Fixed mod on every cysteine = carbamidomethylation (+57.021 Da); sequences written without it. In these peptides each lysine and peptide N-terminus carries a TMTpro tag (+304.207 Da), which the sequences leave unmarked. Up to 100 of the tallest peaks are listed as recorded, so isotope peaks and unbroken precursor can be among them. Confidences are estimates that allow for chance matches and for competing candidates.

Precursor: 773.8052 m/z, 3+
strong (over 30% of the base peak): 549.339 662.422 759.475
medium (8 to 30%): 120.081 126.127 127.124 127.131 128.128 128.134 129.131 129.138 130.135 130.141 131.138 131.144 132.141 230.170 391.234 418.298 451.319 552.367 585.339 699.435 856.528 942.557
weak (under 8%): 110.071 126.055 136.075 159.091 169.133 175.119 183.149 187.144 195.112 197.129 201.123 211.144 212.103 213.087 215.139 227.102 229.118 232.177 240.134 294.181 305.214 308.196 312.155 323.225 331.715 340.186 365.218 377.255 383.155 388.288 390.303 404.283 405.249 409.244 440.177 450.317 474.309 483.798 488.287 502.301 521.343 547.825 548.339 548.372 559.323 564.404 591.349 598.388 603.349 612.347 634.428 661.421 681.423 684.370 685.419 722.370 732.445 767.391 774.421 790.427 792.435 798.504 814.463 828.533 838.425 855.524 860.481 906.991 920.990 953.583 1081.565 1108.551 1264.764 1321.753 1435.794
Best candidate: LMLPPPPLTISGVFTK (99%)
Formula: C98[13C]14H185N19[15N]4O26S
Calculated mass: 2318.3933 Da
Error: +0.2 ppm
Protein match: DNA ligase 1 (Lig1, P37913)
Protein positions: 390-405
Species: Mus musculus
Neutral mass: 2318.394 Da
Residues whose order the peaks leave open: P7-T9
Identified fragments: 451.319 y1 | 552.367 y2 | 699.435 y3 | 798.504 y4 | 855.524 y5 | 942.557 y6 | 732.445 y11++ | 418.298 b1 | 549.339 b2 | 662.422 b3 | 759.475 b4 | 856.528 b5 | 953.583 b6 | 1264.764 b9 | 681.423 y3-H2O | 390.303 a1 | 521.343 a2 | 634.428 a3 | 828.533 a5 | 183.149 int(LP-CO) | 187.144 int(LT-CO) | 195.112 int(PP) | 197.129 int(LT-H2O) | 201.123 int(IS) | 211.144 int(LP) | 215.139 int(LT) | 308.196 int(LPP) | 405.249 int(LPPP) | 409.244 int(PPLT) | 502.301 int(PPPPL) | 603.349 int(PPPPLT) | 120.081 immonium F | 305.214 intact tag | 126.127 reporter ion | 127.124 reporter ion | 127.131 reporter ion | 128.128 reporter ion | 128.134 reporter ion | 129.131 reporter ion | 129.138 reporter ion | 130.135 reporter ion | 130.141 reporter ion | 131.138 reporter ion | 131.144 reporter ion | 132.141 reporter ion

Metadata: Sample source (organism): Mus musculus. Conditions of this sample: material: chondrocytes; extract: total protein (unenriched); fraction: 08. For digestion, trypsin was used. The instrument used was Orbitrap Fusion Lumos.